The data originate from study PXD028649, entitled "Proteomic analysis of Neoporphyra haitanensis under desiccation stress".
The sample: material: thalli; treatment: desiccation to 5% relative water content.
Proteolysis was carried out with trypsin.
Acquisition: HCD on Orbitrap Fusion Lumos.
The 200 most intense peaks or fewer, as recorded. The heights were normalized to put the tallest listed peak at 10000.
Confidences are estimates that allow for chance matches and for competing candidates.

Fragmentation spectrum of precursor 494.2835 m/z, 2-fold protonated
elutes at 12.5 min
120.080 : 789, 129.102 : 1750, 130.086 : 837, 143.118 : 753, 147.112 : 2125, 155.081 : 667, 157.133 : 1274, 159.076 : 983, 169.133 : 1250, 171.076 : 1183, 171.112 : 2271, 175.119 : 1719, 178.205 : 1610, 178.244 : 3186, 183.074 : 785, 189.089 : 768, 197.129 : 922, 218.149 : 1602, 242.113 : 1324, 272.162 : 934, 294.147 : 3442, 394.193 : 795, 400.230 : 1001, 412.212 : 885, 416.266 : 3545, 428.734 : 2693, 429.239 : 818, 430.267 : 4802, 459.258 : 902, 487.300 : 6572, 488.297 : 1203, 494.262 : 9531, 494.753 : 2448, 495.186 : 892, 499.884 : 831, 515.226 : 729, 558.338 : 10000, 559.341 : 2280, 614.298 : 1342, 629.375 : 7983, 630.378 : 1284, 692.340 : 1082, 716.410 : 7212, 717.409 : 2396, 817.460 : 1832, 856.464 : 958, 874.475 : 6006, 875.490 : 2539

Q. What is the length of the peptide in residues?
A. Its length is 11 residues.

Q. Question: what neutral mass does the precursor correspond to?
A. The m/z less the proton mass (1.00728), all multiplied by 2, is 986.552 Da.

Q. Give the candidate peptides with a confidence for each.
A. LGTSAAAAAVR
Probability: 0.99

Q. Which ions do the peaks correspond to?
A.
143.118  a2
159.076  internal GT
171.076  internal TS-H2O
171.112  b2
175.119  y1
189.089  internal TS
272.162  b3
400.230  y9-H2O++
416.266  y4
428.734  y10-H2O++
429.239  y10-H2O++ M+1
487.300  y5
558.338  y6
559.341  y6 M+1
629.375  y7
630.378  y7 M+1
716.410  y8
717.409  y8 M+1
817.460  y9
856.464  y10-H2O
874.475  y10

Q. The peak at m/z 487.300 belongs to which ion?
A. What appears at m/z 487.300 is y5, namely the last 5 residues (AAAVR), charge 1+.